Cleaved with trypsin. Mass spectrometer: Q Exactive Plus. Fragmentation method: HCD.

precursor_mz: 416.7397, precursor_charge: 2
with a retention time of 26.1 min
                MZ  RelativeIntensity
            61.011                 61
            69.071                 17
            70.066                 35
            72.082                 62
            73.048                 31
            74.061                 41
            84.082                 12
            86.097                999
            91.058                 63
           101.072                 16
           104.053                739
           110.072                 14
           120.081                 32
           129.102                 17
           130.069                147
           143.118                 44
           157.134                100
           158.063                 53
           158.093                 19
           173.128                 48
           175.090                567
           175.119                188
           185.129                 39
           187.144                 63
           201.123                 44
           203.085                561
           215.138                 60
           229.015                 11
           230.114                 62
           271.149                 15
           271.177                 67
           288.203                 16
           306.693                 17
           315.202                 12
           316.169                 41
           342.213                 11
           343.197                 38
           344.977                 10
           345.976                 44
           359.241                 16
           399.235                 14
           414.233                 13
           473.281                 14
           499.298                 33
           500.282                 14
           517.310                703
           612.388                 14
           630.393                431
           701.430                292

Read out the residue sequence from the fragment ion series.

Precursor record: m/z 416.7397 | charge 2+ | neutral mass 831.465 Da.

With water plus a proton (19.018) as the starting point, the y ladder from the C-terminus reads:
y1 175.119: +156.101 = R
y2 288.203: +113.084 = L/I
y3 359.241: +71.038 = A
y5 517.310: +158.069 = possibly A + S, or G + T (order not shown)
y6 630.393: +113.083 = L/I
y7 701.430: +71.037 = A
Last y ion to MH+: 131.04 = M

Reading the b ions from the N-terminus, with a proton (1.007) as the start:
b2 203.085: +202.078 = possibly A + M, or D + S, or T + T (order not shown)
b3 316.169: +113.084 = L/I

Putting the steps together: MAL[158.069]ALR. This is not a full sequence. Each L may be isoleucine.

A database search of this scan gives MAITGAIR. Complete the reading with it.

158.069: TG, 158.069 by calculation
The peptide's calculated mass is 831.464 Da.

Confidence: confident
Explained peaks:
* 74.061 = Imm-T
* 86.097 = Imm-L/I
* 104.053 = Imm-M
* 157.134 = internal-AI-CO
* 158.093 = y1-NH3
* 175.090 = a2
* 175.119 = y1
* 185.129 = internal-AI
* 187.144 = internal-IT-CO
* 203.085 = b2
* 215.138 = internal-IT
* 230.114 = internal-TGA
* 271.177 = y2-NH3
* 288.203 = y2
* 306.693 = y6-H2O^2+
* 316.169 = b3
* 342.213 = y3-NH3
* 343.197 = internal-AITG
* 359.241 = y3
* 399.235 = y4-NH3
* 499.298 = y5-H2O
* 500.282 = y5-NH3
* 517.310 = y5
* 612.388 = y6-H2O
* 630.393 = y6
* 701.430 = y7